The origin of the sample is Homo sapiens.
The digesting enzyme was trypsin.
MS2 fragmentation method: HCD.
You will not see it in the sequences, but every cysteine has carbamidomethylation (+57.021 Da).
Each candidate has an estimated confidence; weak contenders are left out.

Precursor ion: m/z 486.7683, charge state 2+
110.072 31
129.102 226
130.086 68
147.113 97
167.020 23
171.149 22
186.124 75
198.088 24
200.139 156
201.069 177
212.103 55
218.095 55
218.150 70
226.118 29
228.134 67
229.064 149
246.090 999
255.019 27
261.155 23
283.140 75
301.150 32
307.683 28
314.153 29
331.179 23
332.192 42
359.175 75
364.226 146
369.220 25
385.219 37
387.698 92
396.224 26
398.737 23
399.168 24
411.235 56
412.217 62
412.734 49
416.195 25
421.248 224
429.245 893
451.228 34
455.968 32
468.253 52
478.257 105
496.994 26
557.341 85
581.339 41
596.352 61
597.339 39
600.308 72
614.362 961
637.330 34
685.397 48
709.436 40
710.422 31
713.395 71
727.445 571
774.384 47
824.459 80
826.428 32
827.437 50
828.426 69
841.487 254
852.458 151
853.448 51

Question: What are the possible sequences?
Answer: MNIGKPNAK
Confidence: 0.99
Also possible: nothing close

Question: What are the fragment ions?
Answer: 147.11 y1, 218.15 y2, 332.19 y3, 429.25 y4, 557.34 y5, 614.36 y6, 307.68 y6(2+), 727.45 y7, 364.23 y7(2+), 841.49 y8, 421.25 y8(2+), 246.09 b2, 359.18 b3, 416.20 b4, 826.43 b8, 129.10 y1-H2O, 130.09 y1-NH3, 200.14 y2-H2O, 411.24 y4-H2O, 412.22 y4-NH3, 597.34 y6-NH3, 710.42 y7-NH3, 824.46 y8-NH3, 412.73 y8-NH3(2+), 229.06 b2-NH3, 399.17 b4-NH3, 218.10 a2, 331.18 a3, 478.26 precursor-NH3(2+), 186.12 int GK, 212.10 int PN, 228.13 int NI, 283.14 int PNA

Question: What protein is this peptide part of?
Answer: E1A-binding protein p400 (EP400, Q96L91), residues 1047 to 1055.

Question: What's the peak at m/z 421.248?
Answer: The identity of the m/z 421.248 peak is y8(2+): the last 8 residues (NIGKPNAK), charge 2+.